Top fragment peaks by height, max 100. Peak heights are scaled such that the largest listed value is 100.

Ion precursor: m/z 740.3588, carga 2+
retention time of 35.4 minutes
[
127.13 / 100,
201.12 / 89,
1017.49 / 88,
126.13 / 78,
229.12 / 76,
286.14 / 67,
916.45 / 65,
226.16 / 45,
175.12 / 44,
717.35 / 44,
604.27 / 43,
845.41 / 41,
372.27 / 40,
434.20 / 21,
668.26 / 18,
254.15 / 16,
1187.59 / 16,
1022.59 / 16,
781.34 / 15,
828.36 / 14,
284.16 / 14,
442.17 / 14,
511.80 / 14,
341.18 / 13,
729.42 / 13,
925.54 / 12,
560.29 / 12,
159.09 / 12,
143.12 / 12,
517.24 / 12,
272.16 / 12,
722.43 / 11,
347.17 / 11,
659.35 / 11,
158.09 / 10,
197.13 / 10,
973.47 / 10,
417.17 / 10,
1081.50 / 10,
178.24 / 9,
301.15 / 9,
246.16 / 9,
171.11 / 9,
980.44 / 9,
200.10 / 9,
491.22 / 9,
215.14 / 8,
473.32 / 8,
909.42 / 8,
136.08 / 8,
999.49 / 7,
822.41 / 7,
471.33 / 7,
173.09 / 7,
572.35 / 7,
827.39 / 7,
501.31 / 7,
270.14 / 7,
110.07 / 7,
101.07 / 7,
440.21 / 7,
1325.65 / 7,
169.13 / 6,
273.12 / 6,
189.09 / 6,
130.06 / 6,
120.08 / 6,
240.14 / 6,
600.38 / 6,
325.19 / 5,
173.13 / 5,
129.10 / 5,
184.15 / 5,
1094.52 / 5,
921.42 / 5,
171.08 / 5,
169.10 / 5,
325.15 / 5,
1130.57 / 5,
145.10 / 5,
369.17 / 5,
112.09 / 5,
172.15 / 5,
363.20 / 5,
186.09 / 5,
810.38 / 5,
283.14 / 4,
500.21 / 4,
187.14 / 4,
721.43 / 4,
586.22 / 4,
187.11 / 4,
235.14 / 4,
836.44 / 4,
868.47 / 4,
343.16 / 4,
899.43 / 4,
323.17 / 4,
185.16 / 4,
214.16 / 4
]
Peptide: DLGLTAQLSM(ox)SGDR
Reliability: secure
Chemical formula: C59H102N18O24S
Bond coverage: 10 of 13
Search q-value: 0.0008
Species: Actinosynnema pretiosum
Labelled peaks: imm Q 101.07, imm R-NH3 112.09, y1-NH3+ 158.09, y1+ 175.12, a2+ 201.12, b2+ 229.12, internal GLT-H2O 254.15, internal GLT 272.16, y2-NH3+ 273.12, internal TAQ-H2O 283.14, b3+ 286.14, internal TAQ 301.15, y3+ 347.17, y4-NH3+ 417.17, y4+ 434.20, y6-CH4SO+ 604.27, y6+ 668.26, y7-CH4SO+ 717.35, y7+ 781.34, y8-CH4SO+ 845.41, y8+ 909.42, y9-CH4SO+ 916.45, y9+ 980.44, y10-CH4SO+ 1017.49, y10+ 1081.50, y11-CH4SO+ 1130.57, y12-CH4SO+ 1187.59

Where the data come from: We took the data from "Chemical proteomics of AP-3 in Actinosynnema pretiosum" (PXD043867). Sample from Actinosynnema pretiosum. Recorded for this sample: strain: ATCC 31280; material: mycelium cell lysate; genotype: wild type; extract: photoaffinity probe pull-down, streptavidin enrichment; tmt mix: dead-YNE control probe (126) and QG-YNE AP-3 probe (127). Proteolysis was carried out with trypsin. The measurements used Orbitrap Fusion Lumos as the mass spectrometer and HCD for fragmentation.